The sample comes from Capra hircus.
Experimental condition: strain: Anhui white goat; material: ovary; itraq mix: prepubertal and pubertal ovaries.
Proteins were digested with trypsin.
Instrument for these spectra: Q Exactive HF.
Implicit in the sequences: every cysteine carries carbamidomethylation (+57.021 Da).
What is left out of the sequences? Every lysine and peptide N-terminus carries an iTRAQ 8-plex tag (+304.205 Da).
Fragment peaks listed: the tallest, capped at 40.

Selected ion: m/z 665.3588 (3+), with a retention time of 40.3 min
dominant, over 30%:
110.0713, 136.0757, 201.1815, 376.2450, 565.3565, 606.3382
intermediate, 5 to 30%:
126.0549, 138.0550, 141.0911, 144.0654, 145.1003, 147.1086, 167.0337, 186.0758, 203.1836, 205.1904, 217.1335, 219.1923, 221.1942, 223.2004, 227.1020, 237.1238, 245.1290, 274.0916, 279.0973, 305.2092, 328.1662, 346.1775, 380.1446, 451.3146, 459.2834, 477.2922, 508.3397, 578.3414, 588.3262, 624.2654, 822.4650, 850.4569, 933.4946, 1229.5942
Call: ATEPFTYDVTGGK
Certainty: 99%
Mods: only the fixed ones; Calculated monoisotopic mass: 1993.0618 Da; Precursor mass error: -3.6 ppm; Explained intensity: 62%; Cleavages seen: 8 of 12; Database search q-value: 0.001; Precursor neutral mass: 1993.055 Da; Residues whose order the peaks leave open: P4-F5, T6-D8, V9-T10
Ion assignments: Imm-Y (136.08), internal PF-28 (217.13), internal EP (227.10), internal PF (245.13), internal YD (279.10), intact tag (305.21), b1 (376.25), internal TYD (380.14), y1 (451.31), b2-18 (459.28), b2 (477.29), y2 (508.34), y3 (565.36), a3 (578.34), b3-18 (588.33), b3 (606.34), internal PFTYD (624.27), a5 (822.47), b5 (850.46), b6-18 (933.49), b8 (1229.59)